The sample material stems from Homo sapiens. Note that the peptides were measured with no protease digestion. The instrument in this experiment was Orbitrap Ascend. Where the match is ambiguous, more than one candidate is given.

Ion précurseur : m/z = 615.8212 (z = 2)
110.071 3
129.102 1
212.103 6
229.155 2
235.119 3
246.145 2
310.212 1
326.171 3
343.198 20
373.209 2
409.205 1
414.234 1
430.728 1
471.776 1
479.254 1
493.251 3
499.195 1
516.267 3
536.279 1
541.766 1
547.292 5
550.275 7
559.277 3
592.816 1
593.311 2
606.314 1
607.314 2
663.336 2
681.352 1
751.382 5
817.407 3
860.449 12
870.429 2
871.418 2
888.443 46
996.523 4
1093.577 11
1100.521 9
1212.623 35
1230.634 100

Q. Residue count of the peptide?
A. A total of 12 residues.

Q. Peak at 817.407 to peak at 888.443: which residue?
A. A difference of 71.036 is observed; it matches alanine (A), residue mass 71.037.

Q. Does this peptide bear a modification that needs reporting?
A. Modifications to report: none.

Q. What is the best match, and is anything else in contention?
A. HPRQSGPGAPNL (0.99)

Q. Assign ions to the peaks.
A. [(110.071, "imm H"), (212.103, "int. GPG"), (235.119, "b2"), (246.145, "y2"), (326.171, "y3-NH3"), (343.198, "y3"), (373.209, "b3-H2O"), (409.205, "b8^2"), (414.234, "y4"), (493.251, "b10^2"), (541.766, "b11-NH3^2"), (547.292, "y11^2"), (550.275, "b11^2"), (606.314, "b5"), (607.314, "parent-NH3^2"), (663.336, "b6"), (817.407, "b8"), (860.449, "a9"), (870.429, "b9-H2O"), (871.418, "b9-NH3"), (888.443, "b9"), (996.523, "y10"), (1093.577, "y11"), (1230.634, "parent")]

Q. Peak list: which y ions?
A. y2, y3, y4, y10 and y11.

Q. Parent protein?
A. Protein transport protein Sec16A (SEC16A, O15027), residues 1026 to 1037.

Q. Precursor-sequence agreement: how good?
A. Using the theoretical m/z of 615.8205, one obtains an error of +1.1 ppm.

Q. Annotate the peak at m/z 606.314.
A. m/z 606.314 is identified as b5, representing the first 5 residues (HPRQS), charge 1+.